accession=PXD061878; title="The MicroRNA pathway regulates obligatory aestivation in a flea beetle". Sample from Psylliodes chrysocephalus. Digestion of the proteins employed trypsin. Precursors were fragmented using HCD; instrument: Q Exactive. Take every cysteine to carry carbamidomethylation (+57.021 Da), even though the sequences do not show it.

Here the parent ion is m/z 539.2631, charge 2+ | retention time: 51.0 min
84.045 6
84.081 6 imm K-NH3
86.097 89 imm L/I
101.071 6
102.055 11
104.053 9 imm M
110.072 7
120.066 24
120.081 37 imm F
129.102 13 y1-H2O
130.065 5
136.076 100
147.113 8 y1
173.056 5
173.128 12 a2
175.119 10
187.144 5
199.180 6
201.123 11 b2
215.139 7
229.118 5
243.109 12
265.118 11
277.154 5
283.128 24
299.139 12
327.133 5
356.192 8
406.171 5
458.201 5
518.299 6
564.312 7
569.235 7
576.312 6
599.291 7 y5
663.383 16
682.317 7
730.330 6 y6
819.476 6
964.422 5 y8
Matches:
1. LSFMSAFM[+15.9949]K (more likely than not, 80%)
2. LSFM[+15.9949]SAFMK (less likely, 5%)
Same sequence; the site is what is uncertain.